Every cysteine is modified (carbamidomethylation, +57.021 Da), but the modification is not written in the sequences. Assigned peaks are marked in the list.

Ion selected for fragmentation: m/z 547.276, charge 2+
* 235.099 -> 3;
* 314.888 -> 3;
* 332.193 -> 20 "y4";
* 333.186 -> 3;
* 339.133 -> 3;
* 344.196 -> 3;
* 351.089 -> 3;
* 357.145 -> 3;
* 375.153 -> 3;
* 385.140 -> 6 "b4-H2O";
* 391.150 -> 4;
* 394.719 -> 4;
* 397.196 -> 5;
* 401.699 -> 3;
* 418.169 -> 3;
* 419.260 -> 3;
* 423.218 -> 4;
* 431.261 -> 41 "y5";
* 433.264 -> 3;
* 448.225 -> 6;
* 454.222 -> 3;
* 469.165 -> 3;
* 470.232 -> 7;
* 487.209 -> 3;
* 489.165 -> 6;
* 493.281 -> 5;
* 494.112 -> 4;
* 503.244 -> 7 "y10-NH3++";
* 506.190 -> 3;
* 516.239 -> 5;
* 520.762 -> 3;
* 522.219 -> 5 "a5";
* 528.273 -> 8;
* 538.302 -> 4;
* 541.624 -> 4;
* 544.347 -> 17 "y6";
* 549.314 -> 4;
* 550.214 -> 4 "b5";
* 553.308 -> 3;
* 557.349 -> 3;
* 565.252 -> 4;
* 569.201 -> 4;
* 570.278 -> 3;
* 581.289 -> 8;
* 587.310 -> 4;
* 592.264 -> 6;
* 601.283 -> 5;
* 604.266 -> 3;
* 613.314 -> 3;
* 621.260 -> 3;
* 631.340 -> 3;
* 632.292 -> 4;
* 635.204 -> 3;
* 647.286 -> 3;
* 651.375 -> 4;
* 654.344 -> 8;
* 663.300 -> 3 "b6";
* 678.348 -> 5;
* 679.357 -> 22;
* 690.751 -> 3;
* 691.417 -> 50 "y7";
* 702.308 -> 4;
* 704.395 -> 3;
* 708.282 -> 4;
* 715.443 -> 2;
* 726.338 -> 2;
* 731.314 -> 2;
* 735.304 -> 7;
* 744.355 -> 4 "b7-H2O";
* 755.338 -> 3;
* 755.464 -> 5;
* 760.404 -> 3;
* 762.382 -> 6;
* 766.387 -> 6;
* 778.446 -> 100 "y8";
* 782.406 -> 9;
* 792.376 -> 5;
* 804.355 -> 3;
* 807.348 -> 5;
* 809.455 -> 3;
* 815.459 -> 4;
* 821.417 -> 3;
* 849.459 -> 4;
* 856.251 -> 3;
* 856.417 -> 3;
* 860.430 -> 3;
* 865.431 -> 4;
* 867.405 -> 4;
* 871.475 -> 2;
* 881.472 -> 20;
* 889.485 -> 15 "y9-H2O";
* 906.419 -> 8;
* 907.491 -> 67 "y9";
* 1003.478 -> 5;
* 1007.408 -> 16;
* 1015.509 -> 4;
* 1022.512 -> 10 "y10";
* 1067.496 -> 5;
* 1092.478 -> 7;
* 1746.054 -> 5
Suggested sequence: ADESFLVGAGK (very strong, 99%)
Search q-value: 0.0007
Observed mass: 1092.537 Da
Residues the ladder does not order: G8-K11

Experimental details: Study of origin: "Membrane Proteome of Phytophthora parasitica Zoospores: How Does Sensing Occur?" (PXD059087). Material from Phytophthora nicotianae was analysed. Sample conditions: material: zoospore cell body membrane fraction; time: zoospore stage; medium: V8 liquid medium, then 2% water agar for 7 days, zoospores released in water; extract: membrane-enriched (Mem-PER), SDS-PAGE gel band in-gel tryptic digest. Proteins were subjected to digestion with trypsin. Analysis was carried out on timsTOF Pro.